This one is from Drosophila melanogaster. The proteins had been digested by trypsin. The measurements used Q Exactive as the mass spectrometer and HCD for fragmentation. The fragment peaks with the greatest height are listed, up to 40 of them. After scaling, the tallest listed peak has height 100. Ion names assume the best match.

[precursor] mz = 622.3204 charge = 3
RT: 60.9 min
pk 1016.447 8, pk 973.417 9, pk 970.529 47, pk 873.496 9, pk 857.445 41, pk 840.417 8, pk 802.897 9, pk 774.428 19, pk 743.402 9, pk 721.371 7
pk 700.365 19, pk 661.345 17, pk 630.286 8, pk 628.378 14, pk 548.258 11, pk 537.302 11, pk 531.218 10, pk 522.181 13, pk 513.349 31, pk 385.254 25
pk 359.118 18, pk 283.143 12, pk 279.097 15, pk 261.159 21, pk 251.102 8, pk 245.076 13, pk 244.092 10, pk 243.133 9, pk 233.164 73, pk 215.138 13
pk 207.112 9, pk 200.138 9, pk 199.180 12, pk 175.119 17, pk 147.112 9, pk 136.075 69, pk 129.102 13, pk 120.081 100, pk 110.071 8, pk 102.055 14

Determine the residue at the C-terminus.
R (arginine).

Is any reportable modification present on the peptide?
None to report.

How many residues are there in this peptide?
Peptide length = 15 residues.

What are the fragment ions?
y1+ at 175.12, y3+ at 385.25, y4+ at 513.35, y5+ at 628.38, y6+ at 743.40, y7+ at 857.45, y8+ at 970.53, y12++ at 721.37, y13++ at 802.90, b2+ at 261.16, y7-NH3+ at 840.42, a2+ at 233.16, int EN at 244.09, int DE at 245.08, int YD-CO at 251.10, int YD at 279.10, int DEN at 359.12, int YDEN at 522.18, imm(E) at 102.06, imm(F) at 120.08, imm(Y) at 136.08

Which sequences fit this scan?
1. LFYDENIINDDKPLR (almost certain, 99%)

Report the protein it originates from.
LD07342p (mip130, Q9W542), residues 146 to 160.

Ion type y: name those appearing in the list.
y1, y3, y4, y5, y6, y7, y8, y12 and y13.

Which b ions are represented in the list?
b2.